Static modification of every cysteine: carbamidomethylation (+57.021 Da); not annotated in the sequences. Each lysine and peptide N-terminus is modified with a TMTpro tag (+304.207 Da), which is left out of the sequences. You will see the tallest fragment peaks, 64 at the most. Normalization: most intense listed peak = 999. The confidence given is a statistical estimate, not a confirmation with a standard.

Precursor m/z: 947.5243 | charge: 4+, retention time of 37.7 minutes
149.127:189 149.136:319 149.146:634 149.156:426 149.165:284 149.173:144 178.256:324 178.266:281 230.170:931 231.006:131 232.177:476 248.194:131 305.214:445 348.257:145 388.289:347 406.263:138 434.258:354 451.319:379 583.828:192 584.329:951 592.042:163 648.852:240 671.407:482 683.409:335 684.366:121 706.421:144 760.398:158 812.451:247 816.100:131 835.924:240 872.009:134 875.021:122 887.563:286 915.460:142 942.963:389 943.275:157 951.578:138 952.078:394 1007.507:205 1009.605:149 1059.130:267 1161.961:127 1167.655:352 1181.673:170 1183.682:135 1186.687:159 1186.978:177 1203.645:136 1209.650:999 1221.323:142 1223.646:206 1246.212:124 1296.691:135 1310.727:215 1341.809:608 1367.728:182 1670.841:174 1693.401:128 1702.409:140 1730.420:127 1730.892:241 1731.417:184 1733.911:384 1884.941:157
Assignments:
y1 +K	451.32
y3 +TM	683.41
y4 +E	812.45
y6 +PK	1341.81
y6(2+)	671.41
y7(2+) +K	887.56
y7(3+)	592.04
y8(2+) +E	952.08
y9(2+) +D	1009.61
y10(2+) +V	1059.13
y10(3+)	706.42
y14(2+)	1246.21
y15(2+) +E	1310.73
b1 +E	434.26
b5	1167.66
b5(2+)	584.33
b6 +E	1296.69
b6(2+)	648.85
b7 +A	1367.73
b7(2+)	684.37
b10 +STD	1670.84
b10(2+)	835.92
b12 +VD	1884.94
b12(2+)	942.96
b14(2+) +EK	1223.65
b14(3+)	816.10
a1	406.26
precursor-NH3(4+)	943.28
cleaved tag	305.21
Candidate: EGKEDEASTDVDEKPKETMK (almost certain, 99%)
Modified residues: only the fixed ones
Chemical formula: C132[13C]35H277N29[15N]10O55S
Calculated monoisotopic mass: 3786.0676 Da
Precursor mass error: +0.1 ppm
Bond coverage: 12 of 19
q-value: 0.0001
From protein: Monocarboxylate transporter 1 (Slc16a1, P53986)
Protein positions: 454-473
Protein's organism: Mus musculus

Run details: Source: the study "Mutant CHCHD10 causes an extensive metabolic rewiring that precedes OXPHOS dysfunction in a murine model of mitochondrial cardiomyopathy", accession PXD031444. Derived from Mus musculus. Enzyme: trypsin. Mass spectrometer Orbitrap Fusion Lumos, fragmentation HCD.